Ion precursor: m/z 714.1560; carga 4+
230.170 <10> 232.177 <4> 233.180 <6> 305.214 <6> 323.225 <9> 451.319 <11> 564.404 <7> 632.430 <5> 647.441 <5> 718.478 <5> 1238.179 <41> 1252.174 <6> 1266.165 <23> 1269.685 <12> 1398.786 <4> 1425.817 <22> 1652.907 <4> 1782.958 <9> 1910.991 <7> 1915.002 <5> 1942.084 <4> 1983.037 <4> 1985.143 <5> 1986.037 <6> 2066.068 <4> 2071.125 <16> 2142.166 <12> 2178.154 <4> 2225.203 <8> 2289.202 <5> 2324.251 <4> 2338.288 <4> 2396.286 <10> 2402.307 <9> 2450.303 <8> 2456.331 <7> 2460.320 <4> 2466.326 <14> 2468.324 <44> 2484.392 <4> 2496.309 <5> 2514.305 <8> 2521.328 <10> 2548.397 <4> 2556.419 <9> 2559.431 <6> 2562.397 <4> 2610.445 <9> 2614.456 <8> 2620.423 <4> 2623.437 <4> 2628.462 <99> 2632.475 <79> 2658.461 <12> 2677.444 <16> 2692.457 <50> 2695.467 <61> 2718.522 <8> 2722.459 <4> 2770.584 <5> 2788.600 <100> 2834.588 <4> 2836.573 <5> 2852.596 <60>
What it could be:
  [TMTpro]-QK[TMTpro]EEEEK[TMTpro]EEAM[Oxidation]LK[TMTpro] - tentative, 60%
Observed mass: 2852.595 Da
Peak assignments:
y1 451.319
y2 564.404
whole tag 305.214
y3-CH4SO 647.441
y4-CH4SO 718.478

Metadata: The specimen is from Rattus norvegicus. Recorded for this sample: material: hippocampus; time: aged (70 weeks old at start); tmt mix: ethanol gavage and water gavage rats; fraction: 22. The protease used was trypsin. The instrument used was Q Exactive HF.